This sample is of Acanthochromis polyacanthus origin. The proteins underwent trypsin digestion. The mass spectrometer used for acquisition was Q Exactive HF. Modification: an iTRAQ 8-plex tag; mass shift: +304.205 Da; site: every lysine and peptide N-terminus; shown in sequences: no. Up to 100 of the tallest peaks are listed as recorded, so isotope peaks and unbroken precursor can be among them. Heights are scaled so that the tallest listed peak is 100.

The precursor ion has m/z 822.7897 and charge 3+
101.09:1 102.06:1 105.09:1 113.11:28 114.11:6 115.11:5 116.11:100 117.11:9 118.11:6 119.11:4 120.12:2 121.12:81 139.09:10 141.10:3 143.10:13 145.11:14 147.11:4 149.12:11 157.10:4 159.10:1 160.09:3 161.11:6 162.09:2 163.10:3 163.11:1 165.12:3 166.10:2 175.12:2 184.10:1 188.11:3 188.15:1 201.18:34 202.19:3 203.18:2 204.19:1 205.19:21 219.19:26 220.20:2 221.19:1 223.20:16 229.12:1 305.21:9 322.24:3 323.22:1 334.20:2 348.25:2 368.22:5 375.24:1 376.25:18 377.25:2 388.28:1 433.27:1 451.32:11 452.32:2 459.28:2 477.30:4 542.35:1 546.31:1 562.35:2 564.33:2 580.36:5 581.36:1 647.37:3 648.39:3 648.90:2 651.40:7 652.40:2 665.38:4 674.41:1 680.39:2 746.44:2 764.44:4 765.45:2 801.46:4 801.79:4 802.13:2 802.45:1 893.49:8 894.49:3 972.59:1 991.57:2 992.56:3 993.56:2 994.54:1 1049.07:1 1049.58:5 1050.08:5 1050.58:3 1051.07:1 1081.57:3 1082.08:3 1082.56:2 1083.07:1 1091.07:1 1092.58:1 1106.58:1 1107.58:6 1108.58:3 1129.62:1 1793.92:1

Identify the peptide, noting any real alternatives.
ATSTVEVDM(+15.99)EKAEK
Reliability: 99%

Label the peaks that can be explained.
y1+ +K (451.32) | y2+ +E (580.36) | y3+ +A (651.40) | y4++ +K (542.35) | y6++ +M(+15.99)E (680.39) | b1+ +A (376.25) | b2+ +T (477.30) | b3+ +S (564.33) | b4+ +T (665.38) | b5+ +V (764.44) | b6+ +E (893.49) | b7+ +V (992.56) | b8+ +D (1107.58) | y2-H2O+ (562.35) | y6-CH4SO++ (648.39) | b2-H2O+ (459.28) | b3-H2O+ (546.31) | b4-H2O+ (647.37) | b5-H2O+ (746.44) | a1+ (348.25) | precursor-CH4SO+++ (801.46) | imm(E) (102.06) | cleaved tag (305.21) | reporter ion (113.11) | reporter ion (114.11) | reporter ion (115.11) | reporter ion (116.11) | reporter ion (117.11) | reporter ion (118.11) | reporter ion (119.11) | reporter ion (120.12) | reporter ion (121.12) | b1+ iso1 (377.25) | y1+ iso1 (452.32) | y2+ iso1 (581.36) | y3+ iso1 (652.40) | b5+ iso1 (765.45) | precursor-CH4SO+++ iso1 (801.79) | precursor-CH4SO+++ iso2 (802.13) | b6+ iso1 (894.49) | b7+ iso1 (993.56) | b8+ iso1 (1108.58)

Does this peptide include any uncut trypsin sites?
It contains 1, located after K11.